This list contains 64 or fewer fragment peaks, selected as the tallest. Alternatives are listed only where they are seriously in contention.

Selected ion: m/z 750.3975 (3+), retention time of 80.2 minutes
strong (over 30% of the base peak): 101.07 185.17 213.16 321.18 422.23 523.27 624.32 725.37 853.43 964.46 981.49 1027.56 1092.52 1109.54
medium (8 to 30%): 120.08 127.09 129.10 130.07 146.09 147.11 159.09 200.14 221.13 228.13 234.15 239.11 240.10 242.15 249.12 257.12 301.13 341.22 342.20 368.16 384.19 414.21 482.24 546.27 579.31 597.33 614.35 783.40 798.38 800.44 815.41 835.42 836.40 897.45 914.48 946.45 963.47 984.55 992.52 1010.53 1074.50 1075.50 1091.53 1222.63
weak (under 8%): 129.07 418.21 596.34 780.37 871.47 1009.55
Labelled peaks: 147.11 y(1) +K | 234.15 y(2) +S | 321.18 y(3) +S | 422.23 y(4) +T | 523.27 y(5) +T | 624.32 y(6) +T | 725.37 y(7) +T | 853.43 y(8) +Q | 981.49 y(9) +Q | 1109.54 y(10) +Q | 1222.63 y(11) +L | 213.16 b(2) +VL | 342.20 b(3) +E | 614.35 b(5) +TK[Carbamyl] | 800.44 b(6) +W | 914.48 b(7) +N | 1027.56 b(8) +L | 129.10 y(1)-H2O | 835.42 y(8)-H2O | 836.40 y(8)-NH3 | 418.21 y(8)-H2O++ | 963.47 y(9)-H2O | 964.46 y(9)-NH3 | 482.24 y(9)-H2O++ | 1091.53 y(10)-H2O | 1092.52 y(10)-NH3 | 546.27 y(10)-H2O++ | 596.34 b(5)-H2O | 597.33 b(5)-NH3 | 783.40 b(6)-NH3 | 897.45 b(7)-NH3 | 1009.55 b(8)-H2O | 1010.53 b(8)-NH3 | 185.17 a(2) | 200.14 int. NL-CO | 228.13 int. NL | 242.15 int. LQ | 257.12 int. QQ | 301.13 int. WN | 341.22 int. NLL | 414.21 int. WNL | 101.07 imm(Q) | 159.09 imm(W)
Leading candidate: VLETK[Carbamyl]WNLLQQQTTTTSSK (prob. 0.95)
Calculated monoisotopic mass: 2248.1699 Da
Precursor error: +0.3 ppm
Intensity explained: 84%
Protein: Keratin, type II cytoskeletal 4 (KRT4, P19013)
Protein positions: 164-182
Species: Homo sapiens
Order taken from the database: V1-L2, T4-K5

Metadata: The specimen is from Homo sapiens. Recorded for this sample: material: saliva; clinical group: healthy; fraction: 3. Protease for the digest: trypsin. Fragment ions were generated by HCD.